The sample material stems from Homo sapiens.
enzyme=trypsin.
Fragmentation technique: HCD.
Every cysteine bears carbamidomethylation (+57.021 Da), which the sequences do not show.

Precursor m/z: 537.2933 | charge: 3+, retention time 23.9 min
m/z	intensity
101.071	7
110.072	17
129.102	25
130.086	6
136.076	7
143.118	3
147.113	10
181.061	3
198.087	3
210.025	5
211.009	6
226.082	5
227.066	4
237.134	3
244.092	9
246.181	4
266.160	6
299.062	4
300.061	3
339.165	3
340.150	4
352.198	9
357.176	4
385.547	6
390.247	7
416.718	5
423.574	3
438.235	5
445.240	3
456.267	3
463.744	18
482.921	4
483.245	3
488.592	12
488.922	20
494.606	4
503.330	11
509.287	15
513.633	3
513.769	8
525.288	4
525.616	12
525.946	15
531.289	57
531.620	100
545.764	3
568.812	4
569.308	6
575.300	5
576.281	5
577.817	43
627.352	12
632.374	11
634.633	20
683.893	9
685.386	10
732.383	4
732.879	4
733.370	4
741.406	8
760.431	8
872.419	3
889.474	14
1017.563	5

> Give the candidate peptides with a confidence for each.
{"QDLVHKEQELSRK": "near certain, 99%"}

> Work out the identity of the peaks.
m/z 101.071: a1
m/z 110.072: imm H
m/z 129.102: y1-H2O
m/z 130.086: y1-NH3
m/z 147.113: y1
m/z 226.082: b2-H2O
m/z 227.066: b2-NH3
m/z 237.134: int. VH
m/z 244.092: b2
m/z 266.160: int. HK
m/z 339.165: b3-H2O
m/z 340.150: b3-NH3
m/z 352.198: b6-H2O²⁺
m/z 357.176: b3
m/z 390.247: y3
m/z 416.718: b7-H2O²⁺
m/z 438.235: b4-H2O
m/z 445.240: y7²⁺
m/z 456.267: y11³⁺
m/z 494.606: y12³⁺
m/z 503.330: y4
m/z 509.287: y8²⁺
m/z 531.289: precursor-H2O³⁺
m/z 531.620: precursor-NH3³⁺
m/z 545.764: b9-NH3²⁺
m/z 568.812: y9-H2O²⁺
m/z 569.308: y9-NH3²⁺
m/z 576.281: b5-NH3
m/z 577.817: y9²⁺
m/z 627.352: y10²⁺
m/z 632.374: y5
m/z 683.893: y11²⁺
m/z 732.383: b12²⁺
m/z 732.879: b12²⁺ M+1
m/z 741.406: y12²⁺
m/z 760.431: y6
m/z 889.474: y7
m/z 1017.563: y8